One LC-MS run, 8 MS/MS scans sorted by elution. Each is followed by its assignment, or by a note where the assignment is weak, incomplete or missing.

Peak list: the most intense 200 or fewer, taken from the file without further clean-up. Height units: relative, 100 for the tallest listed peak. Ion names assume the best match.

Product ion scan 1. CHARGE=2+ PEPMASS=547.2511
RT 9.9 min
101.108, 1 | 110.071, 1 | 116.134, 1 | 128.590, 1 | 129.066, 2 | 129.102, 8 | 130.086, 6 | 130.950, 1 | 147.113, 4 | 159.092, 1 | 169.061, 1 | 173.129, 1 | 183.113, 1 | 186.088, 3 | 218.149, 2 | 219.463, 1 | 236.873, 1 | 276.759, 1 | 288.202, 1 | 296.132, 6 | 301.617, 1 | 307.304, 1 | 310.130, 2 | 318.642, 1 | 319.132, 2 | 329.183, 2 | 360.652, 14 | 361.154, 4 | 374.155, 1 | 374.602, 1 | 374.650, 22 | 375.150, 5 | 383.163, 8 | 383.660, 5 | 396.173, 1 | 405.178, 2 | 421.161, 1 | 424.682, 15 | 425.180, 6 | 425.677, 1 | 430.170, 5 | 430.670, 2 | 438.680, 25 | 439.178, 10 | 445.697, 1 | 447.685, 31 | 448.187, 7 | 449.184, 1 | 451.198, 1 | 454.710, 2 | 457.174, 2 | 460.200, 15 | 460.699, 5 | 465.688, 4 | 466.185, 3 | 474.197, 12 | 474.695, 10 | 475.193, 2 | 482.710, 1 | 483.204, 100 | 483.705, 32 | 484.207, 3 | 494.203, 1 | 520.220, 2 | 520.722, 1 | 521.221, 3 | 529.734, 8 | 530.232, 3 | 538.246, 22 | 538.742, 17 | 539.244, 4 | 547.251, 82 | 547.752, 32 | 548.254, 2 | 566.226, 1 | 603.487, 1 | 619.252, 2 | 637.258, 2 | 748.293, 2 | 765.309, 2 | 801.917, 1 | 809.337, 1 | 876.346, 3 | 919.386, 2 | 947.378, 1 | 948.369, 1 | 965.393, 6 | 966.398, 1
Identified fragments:
- 147.113: y1
- 218.149: y2
- 809.337: y8
- 405.178: y8²⁺
- 454.710: y9²⁺
- 186.088: b2
- 748.293: b8
- 876.346: b9
- 947.378: b10
- 129.102: y1-H2O
- 130.086: y1-NH3
- 329.183: y3-NH3
- 566.226: y5-H2O
- 637.258: y6-H2O
- 319.132: y6-H2O²⁺
- 396.173: y8-H2O²⁺
- 445.697: y9-H2O²⁺
- 169.061: b2-NH3
- 919.386: a10
- 538.246: parent-H2O²⁺
- 547.251: parent²⁺
- 101.108: imm. K
- 547.752: parent²⁺+i
- 548.254: parent²⁺+2i
Sequence: GQVGPAAEQAK with a calcium ion in place of two protons (+37.947 Da) (unlocalised)
Confidence: uncertain, 55%
Other candidates: none found
Precursor neutral mass: 1092.488 Da

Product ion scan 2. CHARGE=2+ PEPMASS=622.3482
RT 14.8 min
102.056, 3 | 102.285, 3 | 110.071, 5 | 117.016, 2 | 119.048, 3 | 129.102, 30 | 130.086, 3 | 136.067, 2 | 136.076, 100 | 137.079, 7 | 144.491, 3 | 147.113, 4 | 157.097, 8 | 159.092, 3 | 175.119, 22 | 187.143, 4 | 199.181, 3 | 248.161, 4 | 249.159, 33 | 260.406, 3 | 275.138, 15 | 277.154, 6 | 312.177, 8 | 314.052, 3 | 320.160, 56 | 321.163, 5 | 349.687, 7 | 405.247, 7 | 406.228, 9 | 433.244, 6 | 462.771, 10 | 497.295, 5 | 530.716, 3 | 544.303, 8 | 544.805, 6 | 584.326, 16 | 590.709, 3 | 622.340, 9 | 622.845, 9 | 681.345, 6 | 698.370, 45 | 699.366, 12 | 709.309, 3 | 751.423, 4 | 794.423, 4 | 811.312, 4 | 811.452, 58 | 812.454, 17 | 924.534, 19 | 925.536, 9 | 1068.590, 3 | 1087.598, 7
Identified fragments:
- 175.119: y1
- 312.177: y2
- 497.295: y3
- 584.326: y4
- 698.370: y5
- 349.687: y5²⁺
- 811.452: y6
- 406.228: y6²⁺
- 924.534: y7
- 462.771: y7²⁺
- 1087.598: y8
- 544.303: y8²⁺
- 157.097: b2
- 320.160: b3
- 433.244: b4
- 681.345: y5-NH3
- 794.423: y6-NH3
- 129.102: a2
- 405.247: a4
- 249.159: internal-YI-CO
- 277.154: internal-YI
- 110.071: imm. H
- 136.076: imm. Y
- 137.079: imm. Y+i
- 321.163: b3+i
- 544.805: y8²⁺+i
- 812.454: y6+i
- 925.536: y7+i
Sequence: GVYILNSK(+57.02)HR
Confidence: favoured, 75%
Other candidates: none found
Precursor neutral mass: 1242.682 Da

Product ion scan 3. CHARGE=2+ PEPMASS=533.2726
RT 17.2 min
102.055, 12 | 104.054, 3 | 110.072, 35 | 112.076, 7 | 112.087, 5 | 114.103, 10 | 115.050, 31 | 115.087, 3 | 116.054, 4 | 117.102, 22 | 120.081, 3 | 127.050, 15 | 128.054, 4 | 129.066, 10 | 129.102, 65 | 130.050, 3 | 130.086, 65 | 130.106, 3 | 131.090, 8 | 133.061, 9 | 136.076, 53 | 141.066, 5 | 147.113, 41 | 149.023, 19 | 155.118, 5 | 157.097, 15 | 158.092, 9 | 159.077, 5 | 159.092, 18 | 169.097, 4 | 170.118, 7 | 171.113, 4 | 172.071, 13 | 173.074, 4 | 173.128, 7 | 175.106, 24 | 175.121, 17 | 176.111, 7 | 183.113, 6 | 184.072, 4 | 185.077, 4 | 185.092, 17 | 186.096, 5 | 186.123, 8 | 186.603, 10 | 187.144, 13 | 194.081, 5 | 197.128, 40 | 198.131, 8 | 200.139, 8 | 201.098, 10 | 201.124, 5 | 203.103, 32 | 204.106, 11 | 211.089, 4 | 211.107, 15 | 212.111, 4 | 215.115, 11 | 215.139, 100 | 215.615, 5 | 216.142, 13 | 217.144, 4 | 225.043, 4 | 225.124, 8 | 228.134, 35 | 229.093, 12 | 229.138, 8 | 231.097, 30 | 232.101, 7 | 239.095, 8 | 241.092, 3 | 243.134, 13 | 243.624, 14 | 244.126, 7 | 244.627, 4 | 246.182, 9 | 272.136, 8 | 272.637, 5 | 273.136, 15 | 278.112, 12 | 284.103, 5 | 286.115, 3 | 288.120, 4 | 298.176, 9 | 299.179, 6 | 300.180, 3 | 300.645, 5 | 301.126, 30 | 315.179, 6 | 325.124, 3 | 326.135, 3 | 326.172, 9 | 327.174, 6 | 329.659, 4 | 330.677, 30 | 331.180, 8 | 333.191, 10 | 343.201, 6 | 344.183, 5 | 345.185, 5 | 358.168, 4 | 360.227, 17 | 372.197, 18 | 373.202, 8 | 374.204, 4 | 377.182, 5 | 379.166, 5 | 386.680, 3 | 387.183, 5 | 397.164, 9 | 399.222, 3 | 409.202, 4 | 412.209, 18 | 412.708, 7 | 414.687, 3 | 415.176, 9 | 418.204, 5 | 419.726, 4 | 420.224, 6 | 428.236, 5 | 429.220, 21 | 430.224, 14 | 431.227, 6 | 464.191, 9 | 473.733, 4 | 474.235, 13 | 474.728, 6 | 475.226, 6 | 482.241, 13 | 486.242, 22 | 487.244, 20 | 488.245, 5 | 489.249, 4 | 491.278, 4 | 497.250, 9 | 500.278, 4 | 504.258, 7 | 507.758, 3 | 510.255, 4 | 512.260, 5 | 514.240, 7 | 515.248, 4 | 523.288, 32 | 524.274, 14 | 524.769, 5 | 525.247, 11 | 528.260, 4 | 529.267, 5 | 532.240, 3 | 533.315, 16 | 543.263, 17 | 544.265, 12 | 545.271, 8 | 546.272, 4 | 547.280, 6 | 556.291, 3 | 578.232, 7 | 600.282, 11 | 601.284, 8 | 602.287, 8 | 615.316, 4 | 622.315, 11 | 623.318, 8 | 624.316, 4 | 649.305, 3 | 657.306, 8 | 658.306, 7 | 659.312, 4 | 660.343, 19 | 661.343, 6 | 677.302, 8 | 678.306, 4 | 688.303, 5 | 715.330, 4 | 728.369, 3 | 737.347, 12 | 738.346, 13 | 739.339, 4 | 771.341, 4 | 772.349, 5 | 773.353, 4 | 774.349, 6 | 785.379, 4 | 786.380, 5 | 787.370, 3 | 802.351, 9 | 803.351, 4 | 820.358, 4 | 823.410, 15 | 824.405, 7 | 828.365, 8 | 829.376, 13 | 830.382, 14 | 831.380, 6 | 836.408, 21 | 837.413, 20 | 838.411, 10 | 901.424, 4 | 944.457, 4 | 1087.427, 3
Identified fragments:
- 147.113: y1
- 246.182: y2
- 360.227: y3
- 523.288: y4
- 660.343: y5
- 330.677: y5²⁺
- 823.410: y6
- 412.209: y6²⁺
- 243.134: b2
- 820.358: b6
- 129.102: y1-H2O
- 130.086: y1-NH3
- 343.201: y3-NH3
- 225.124: b2-H2O
- 525.247: b4-H2O
- 688.303: b5-H2O
- 802.351: b6-H2O
- 901.424: b7-H2O
- 102.055: a1
- 215.139: a2
- 377.182: internal-YNV
- 464.191: internal-YHY
- 514.240: internal-HYNV
- 578.232: internal-YHYN
- 110.072: imm. H
- 136.076: imm. Y
- 130.106: y1-H2O+i
- 131.090: y1-NH3+i
- 216.142: a2+i
- 217.144: a2+2i
- 331.180: y5²⁺+i
- 412.708: y6²⁺+i
- 661.343: y5+i
- 803.351: b6-H2O+i
Sequence: EIYHYNVK
Confidence: secure, 99%
Other candidates: none found
Precursor neutral mass: 1064.531 Da

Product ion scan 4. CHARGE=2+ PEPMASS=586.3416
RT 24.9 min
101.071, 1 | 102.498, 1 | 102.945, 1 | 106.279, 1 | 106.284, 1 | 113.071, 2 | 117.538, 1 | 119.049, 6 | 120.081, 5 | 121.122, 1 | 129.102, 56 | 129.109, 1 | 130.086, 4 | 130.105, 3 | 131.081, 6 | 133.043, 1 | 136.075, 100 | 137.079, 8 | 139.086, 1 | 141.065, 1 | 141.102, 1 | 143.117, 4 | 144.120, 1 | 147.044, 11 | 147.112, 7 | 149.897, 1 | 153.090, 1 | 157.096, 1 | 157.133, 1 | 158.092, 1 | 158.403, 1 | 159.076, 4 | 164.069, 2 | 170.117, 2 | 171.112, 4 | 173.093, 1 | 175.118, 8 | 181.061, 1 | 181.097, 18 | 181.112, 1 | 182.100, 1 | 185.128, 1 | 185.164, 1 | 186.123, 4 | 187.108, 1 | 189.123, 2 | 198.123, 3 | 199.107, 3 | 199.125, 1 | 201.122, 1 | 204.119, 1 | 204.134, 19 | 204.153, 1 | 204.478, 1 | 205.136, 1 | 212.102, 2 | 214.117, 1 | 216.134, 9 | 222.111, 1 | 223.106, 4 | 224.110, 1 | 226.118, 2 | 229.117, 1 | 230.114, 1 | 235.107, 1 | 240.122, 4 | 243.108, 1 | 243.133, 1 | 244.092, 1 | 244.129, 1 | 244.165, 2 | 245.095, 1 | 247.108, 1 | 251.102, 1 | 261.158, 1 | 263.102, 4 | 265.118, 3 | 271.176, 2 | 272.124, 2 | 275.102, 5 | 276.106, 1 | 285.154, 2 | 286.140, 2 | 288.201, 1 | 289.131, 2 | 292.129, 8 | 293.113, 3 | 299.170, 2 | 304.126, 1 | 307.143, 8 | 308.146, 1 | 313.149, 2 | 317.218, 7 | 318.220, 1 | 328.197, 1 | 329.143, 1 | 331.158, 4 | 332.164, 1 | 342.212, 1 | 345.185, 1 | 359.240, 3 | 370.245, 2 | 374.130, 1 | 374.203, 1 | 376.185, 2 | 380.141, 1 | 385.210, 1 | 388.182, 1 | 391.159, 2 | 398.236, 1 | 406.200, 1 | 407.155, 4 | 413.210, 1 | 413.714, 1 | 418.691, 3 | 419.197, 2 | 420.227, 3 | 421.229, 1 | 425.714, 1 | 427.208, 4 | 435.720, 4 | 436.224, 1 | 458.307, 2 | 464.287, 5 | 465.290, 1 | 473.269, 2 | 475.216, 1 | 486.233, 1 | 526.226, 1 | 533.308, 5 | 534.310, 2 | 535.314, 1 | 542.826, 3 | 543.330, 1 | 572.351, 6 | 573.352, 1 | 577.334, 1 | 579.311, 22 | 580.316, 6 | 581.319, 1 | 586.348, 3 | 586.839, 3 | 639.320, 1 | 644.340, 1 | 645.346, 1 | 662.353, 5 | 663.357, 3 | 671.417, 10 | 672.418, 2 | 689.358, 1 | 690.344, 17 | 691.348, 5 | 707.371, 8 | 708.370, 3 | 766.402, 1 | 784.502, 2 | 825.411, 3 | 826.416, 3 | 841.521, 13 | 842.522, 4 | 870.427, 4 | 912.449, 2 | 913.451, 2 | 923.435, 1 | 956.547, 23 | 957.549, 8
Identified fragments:
- 175.118: y1
- 288.201: y2
- 359.240: y3
- 458.307: y4
- 572.351: y5
- 671.417: y6
- 784.502: y7
- 841.521: y8
- 956.547: y9
- 542.826: y10²⁺
- 216.134: b2
- 331.158: b3
- 388.182: b4
- 158.092: y1-NH3
- 271.176: y2-NH3
- 342.212: y3-NH3
- 198.123: b2-H2O
- 199.107: b2-NH3
- 313.149: b3-H2O
- 577.334: parent-H2O²⁺
- 199.125: b2-H2O+i
- 332.164: b3+i
- 543.330: y10²⁺+i
- 573.352: y5+i
- 672.418: y6+i
- 842.522: y8+i
- 957.549: y9+i
Sequence: SKDGLVNVALR
Confidence: secure, 99%
Other candidates: none found
Precursor neutral mass: 1170.669 Da

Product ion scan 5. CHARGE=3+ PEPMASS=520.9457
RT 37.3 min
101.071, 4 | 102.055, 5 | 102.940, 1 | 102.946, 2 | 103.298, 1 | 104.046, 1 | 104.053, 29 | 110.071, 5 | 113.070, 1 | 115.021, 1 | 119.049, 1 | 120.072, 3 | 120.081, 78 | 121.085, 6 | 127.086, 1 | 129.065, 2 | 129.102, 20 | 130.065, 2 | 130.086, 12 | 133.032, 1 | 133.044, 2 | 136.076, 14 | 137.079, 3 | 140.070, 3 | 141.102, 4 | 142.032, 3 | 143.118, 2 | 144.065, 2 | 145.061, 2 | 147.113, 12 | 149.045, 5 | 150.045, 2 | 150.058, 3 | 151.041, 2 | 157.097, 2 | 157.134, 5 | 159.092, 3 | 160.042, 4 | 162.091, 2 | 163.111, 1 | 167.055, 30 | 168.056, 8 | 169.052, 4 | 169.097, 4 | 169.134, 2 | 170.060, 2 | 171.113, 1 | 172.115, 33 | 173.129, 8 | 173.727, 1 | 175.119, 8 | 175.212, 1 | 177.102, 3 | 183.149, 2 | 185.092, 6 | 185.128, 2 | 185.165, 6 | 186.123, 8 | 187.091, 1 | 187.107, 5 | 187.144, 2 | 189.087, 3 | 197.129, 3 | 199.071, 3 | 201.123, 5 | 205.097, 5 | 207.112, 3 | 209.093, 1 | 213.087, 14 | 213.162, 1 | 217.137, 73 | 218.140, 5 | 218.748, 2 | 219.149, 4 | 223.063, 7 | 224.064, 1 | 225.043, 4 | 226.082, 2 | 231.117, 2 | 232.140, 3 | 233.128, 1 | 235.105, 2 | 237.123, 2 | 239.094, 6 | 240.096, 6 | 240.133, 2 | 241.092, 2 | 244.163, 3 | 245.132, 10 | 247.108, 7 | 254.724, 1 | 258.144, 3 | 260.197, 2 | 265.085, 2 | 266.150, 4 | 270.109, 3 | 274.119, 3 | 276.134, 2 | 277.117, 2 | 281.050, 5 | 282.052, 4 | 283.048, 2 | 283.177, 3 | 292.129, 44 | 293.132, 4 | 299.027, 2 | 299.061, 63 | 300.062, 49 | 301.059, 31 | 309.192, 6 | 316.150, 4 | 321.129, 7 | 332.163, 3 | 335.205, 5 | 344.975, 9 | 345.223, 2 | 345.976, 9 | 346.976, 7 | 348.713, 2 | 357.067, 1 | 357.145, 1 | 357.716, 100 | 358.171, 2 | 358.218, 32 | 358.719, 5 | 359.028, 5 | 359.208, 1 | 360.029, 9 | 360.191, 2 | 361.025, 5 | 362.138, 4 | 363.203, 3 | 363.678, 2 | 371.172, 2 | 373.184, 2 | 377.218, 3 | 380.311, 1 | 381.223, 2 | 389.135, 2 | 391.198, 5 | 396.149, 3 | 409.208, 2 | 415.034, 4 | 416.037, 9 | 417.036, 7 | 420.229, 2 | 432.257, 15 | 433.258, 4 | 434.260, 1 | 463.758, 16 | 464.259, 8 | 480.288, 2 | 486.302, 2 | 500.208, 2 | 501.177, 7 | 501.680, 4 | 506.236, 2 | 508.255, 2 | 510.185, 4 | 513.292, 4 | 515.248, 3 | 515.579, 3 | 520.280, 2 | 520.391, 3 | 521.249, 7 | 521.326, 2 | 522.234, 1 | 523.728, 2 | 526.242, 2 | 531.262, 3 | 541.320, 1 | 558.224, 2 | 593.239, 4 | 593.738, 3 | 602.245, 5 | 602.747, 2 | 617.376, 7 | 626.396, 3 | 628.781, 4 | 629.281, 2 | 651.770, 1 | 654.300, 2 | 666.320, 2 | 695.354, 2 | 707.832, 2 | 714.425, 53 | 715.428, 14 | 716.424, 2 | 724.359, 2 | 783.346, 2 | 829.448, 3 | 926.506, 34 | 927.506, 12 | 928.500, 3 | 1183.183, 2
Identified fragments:
- 175.119: y1
- 232.140: y2
- 345.223: y3
- 432.257: y4
- 617.376: y5
- 309.192: y5²⁺
- 714.425: y6
- 357.716: y6²⁺
- 829.448: y7
- 926.506: y8
- 463.758: y8²⁺
- 513.292: y9²⁺
- 245.132: b2
- 332.163: b3
- 348.713: y6-H2O²⁺
- 371.172: b4-H2O
- 217.137: a2
- 143.118: internal-LG-CO
- 145.061: internal-SG
- 169.134: internal-VP-CO
- 171.113: internal-LG
- 173.129: internal-LS-CO
- 177.102: internal-GF-CO
- 185.092: internal-PD-CO
- 197.129: internal-VP
- 201.123: internal-LS
- 205.097: internal-GF
- 213.087: internal-PD
- 240.133: internal-LSG-H2O
- 258.144: internal-LSG
- 274.119: internal-SGF-H2O
- 283.177: internal-PK(+57.02)
- 292.129: internal-SGF
- 391.198: internal-SGFV
- 409.208: internal-VPDP
- 104.053: imm. M
- 120.081: imm. F
- 121.085: imm. F+i
- 218.140: a2+i
- 293.132: internal-SGF+i
- 358.218: y6²⁺+i
- 358.719: y6²⁺+2i
- 433.258: y4+i
- 434.260: y4+2i
- 464.259: y8²⁺+i
- 715.428: y6+i
- 927.506: y8+i
Sequence: MLSGFVPDPK(+57.02)SLGR
Confidence: probable, 90%
Other candidates: none found
Precursor neutral mass: 1559.815 Da

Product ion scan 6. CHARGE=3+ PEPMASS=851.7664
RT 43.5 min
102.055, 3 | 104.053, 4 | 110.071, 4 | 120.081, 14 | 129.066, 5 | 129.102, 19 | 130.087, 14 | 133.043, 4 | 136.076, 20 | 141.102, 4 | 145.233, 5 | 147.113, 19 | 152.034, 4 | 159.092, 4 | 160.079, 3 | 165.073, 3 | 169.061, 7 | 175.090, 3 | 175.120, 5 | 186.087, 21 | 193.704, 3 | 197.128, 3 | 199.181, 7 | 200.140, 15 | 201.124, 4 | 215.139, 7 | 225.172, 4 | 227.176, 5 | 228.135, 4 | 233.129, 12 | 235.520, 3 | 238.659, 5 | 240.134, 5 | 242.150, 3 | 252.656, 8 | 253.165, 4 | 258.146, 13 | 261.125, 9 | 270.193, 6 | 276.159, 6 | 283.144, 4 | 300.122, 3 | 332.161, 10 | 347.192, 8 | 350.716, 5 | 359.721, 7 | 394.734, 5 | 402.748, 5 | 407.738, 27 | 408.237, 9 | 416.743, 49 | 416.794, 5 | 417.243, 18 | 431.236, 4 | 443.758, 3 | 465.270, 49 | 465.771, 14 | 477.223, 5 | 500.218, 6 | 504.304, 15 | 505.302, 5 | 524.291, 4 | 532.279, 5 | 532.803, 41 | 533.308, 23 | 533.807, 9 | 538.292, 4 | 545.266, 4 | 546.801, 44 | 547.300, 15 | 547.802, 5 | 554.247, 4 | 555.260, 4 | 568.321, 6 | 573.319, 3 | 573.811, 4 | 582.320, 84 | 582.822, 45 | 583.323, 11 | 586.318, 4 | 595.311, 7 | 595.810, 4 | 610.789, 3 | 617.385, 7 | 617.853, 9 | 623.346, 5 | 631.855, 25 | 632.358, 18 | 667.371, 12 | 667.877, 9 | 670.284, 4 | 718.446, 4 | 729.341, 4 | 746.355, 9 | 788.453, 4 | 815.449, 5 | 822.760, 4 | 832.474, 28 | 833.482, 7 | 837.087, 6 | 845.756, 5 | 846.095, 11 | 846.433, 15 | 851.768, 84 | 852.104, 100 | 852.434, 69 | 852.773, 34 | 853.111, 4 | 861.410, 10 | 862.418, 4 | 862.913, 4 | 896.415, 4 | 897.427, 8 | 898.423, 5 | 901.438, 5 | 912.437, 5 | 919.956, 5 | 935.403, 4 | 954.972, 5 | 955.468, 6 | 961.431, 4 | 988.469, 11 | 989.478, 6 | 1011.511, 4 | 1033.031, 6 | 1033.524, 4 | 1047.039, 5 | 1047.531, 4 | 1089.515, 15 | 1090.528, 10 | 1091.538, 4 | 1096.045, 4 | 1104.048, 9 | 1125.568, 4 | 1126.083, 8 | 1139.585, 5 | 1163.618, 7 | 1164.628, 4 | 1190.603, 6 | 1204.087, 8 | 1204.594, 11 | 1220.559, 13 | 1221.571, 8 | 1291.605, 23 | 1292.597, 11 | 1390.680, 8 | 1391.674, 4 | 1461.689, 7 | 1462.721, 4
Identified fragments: no assignments
Sequence: none found
Precursor neutral mass: 2552.277 Da

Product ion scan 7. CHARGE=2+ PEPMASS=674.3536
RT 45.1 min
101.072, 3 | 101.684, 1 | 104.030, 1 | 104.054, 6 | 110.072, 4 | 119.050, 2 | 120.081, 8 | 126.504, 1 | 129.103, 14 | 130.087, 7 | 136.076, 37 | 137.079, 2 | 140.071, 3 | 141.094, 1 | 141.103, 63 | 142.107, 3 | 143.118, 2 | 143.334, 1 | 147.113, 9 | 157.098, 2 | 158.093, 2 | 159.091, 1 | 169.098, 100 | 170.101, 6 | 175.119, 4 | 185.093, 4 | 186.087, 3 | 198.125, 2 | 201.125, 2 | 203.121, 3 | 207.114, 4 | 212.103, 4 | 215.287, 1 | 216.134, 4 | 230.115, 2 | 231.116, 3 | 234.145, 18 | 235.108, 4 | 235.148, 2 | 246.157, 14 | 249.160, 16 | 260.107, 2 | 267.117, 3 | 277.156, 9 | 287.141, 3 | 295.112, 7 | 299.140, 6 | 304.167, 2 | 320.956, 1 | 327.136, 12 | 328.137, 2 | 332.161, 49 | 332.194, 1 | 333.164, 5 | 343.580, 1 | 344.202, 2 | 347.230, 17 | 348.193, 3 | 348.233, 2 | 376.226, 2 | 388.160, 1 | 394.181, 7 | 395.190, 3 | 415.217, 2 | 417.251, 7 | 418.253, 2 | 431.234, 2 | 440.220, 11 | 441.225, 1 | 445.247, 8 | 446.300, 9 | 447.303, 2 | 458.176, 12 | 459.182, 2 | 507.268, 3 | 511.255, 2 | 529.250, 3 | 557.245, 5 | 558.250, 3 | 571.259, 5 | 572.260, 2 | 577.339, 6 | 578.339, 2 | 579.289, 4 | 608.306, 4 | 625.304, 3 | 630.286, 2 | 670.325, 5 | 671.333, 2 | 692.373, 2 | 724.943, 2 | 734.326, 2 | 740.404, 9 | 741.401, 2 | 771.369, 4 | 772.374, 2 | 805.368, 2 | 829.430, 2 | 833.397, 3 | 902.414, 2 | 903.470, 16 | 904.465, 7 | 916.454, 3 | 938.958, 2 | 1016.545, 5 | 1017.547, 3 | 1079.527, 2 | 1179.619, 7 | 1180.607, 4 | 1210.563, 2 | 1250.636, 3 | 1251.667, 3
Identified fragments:
- 147.113: y1
- 234.145: y2
- 347.230: y3
- 446.300: y4
- 577.339: y5
- 740.404: y6
- 903.470: y7
- 1016.545: y8
- 1179.619: y9
- 169.098: b2
- 332.161: b3
- 445.247: b4
- 608.306: b5
- 771.369: b6
- 902.414: b7
- 129.103: y1-H2O
- 130.087: y1-NH3
- 216.134: y2-H2O
- 141.103: a2
- 304.167: a3
- 417.251: a4
- 201.125: internal-LS
- 203.121: internal-MV-CO
- 207.114: internal-AY-CO
- 231.116: internal-MV
- 235.108: internal-AY
- 249.160: internal-YI-CO
- 267.117: internal-YM-CO
- 277.156: internal-YI
- 295.112: internal-YM
- 299.140: internal-YY-CO
- 327.136: internal-YY
- 344.202: internal-MVL
- 348.193: internal-AYI
- 394.181: internal-YMV
- 431.234: internal-MVLS
- 440.220: internal-YIY
- 458.176: internal-YYM
- 507.268: internal-YMVL
- 511.255: internal-AYIY
- 557.245: internal-YYMV
- 571.259: internal-IYYM
- 104.054: imm. M
- 136.076: imm. Y
- 137.079: imm. Y+i
- 142.107: a2+i
- 170.101: b2+i
- 235.148: y2+i
- 328.137: internal-YY+i
- 333.164: b3+i
- 348.233: y3+i
- 418.253: a4+i
- 441.225: internal-YIY+i
- 447.303: y4+i
- 459.182: internal-YYM+i
- 558.250: internal-YYMV+i
- 572.260: internal-IYYM+i
- 578.339: y5+i
- 741.401: y6+i
- 772.374: b6+i
- 1017.547: y8+i
Sequence: PAYIYYMVLSK
Confidence: secure, 99%
Other candidates: none found
Precursor neutral mass: 1346.693 Da

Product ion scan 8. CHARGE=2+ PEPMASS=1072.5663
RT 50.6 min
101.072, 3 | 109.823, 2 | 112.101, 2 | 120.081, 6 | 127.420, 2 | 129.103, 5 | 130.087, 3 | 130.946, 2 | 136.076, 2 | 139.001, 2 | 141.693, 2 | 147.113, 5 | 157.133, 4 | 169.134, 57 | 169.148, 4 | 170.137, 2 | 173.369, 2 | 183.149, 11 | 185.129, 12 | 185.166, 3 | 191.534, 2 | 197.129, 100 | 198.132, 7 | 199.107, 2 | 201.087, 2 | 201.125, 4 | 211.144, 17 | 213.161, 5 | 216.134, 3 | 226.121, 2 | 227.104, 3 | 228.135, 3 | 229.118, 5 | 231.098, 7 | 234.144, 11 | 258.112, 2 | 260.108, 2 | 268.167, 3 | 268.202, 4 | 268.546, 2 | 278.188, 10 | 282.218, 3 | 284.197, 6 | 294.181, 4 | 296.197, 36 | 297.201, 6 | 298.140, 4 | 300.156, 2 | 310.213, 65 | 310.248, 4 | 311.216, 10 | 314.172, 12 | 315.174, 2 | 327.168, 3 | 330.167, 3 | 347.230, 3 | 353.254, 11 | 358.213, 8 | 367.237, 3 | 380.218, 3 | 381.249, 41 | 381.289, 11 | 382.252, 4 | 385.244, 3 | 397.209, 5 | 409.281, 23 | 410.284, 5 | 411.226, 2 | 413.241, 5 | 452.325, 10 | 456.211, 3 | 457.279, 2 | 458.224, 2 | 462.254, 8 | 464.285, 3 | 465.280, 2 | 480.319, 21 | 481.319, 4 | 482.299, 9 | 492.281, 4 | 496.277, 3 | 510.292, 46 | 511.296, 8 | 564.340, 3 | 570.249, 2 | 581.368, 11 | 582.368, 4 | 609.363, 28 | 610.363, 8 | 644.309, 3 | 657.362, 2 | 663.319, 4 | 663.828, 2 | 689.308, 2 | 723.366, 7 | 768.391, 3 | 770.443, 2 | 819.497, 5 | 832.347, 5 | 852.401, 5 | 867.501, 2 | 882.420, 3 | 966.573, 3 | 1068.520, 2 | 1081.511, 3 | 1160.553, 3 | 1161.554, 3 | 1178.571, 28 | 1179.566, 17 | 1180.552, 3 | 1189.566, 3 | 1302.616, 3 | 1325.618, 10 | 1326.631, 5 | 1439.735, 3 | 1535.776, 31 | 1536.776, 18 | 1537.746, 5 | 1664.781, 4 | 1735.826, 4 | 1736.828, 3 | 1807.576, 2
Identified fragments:
- 147.113: y1
- 234.144: y2
- 347.230: y3
- 462.254: y4
- 723.366: y6
- 852.401: y7
- 1081.511: y9
- 1178.571: y10
- 1325.618: y11
- 663.319: y11²⁺
- 1535.776: y13
- 768.391: y13²⁺
- 197.129: b2
- 296.197: b3
- 409.281: b4
- 480.319: b5
- 609.363: b6
- 819.497: b8
- 966.573: b9
- 129.103: y1-H2O
- 130.087: y1-NH3
- 216.134: y2-H2O
- 1160.553: y10-H2O
- 278.188: b3-H2O
- 169.134: a2
- 268.202: a3
- 381.289: a4
- 452.325: a5
- 581.368: a6
- 157.133: internal-LA-CO
- 183.149: internal-PL-CO
- 185.129: internal-LA
- 185.166: internal-VL-CO
- 199.107: internal-PT
- 201.087: internal-AE
- 201.125: internal-LS
- 211.144: internal-PL
- 213.161: internal-VL
- 227.104: internal-EP
- 229.118: internal-DL
- 284.197: internal-VLA
- 298.140: internal-AEP
- 310.213: internal-PVL
- 314.172: internal-LAE
- 327.168: internal-PTQ
- 358.213: internal-PLF
- 381.249: internal-PVLA
- 411.226: internal-LAEP
- 413.241: internal-VLAE
- 456.211: internal-PTQE
- 510.292: internal-PVLAE
- 570.249: internal-PTQEN
- 101.072: imm. Q
- 120.081: imm. F
- 170.137: a2+i
- 198.132: b2+i
- 297.201: b3+i
- 311.216: internal-PVL+i
- 315.174: internal-LAE+i
- 382.252: internal-PVLA+i
- 410.284: b4+i
- 481.319: b5+i
- 511.296: internal-PVLAE+i
- 582.368: a6+i
- 610.363: b6+i
- 1161.554: y10-H2O+i
- 1179.566: y10+i
- 1326.631: y11+i
- 1536.776: y13+i
Sequence: VPVLAEPLFPTQENFDLSK
Confidence: secure, 99%
Other candidates: none found
Precursor neutral mass: 2143.118 Da

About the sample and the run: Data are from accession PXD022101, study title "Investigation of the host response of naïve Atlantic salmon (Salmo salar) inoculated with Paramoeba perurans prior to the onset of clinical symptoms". organism=Salmo salar. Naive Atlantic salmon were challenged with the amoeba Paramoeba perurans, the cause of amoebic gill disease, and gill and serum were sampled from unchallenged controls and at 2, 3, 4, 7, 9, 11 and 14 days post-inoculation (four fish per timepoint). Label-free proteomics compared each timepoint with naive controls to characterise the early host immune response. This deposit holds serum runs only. Recorded for this sample: material: blood serum. Digestion was done with trypsin. Acquisition details: instrument Q Exactive, fragmentation HCD.